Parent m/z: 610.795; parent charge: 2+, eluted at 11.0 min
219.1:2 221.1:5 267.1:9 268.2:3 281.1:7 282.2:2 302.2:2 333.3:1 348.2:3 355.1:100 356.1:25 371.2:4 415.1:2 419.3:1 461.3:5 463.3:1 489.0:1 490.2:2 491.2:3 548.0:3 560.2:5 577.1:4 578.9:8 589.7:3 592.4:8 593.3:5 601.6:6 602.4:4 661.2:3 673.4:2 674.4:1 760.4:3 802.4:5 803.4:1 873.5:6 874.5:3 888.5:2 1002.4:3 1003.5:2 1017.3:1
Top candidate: DMEPSLSGAVSK
Confidence: 0.90
Other possibilities: n/a
Chemical formula: C50H85N13O20S | Monoisotopic mass: 1219.5755 Da | Cleavages seen: 4 of 11 | Species: Xenopus laevis | Measured neutral mass: 1219.575 Da | Order taken from the database: D1-S5, G8-A9, V10-K12
Explained peaks:
333.3 → y3
461.3 → y5
661.2 → y7
560.2 → b5
673.4 → b6
760.4 → b7
348.2 → a3
674.4 → b6 M+1

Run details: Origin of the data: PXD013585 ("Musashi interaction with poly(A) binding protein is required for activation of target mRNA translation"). The origin of the sample is Xenopus laevis. Experimental condition: material: oocytes; extract: glutathione pull-down, in-gel tryptic digest. Protein cleavage by trypsin. Spectra from LTQ Orbitrap Velos. MS2 resolution: low (0.5 m/z tolerance).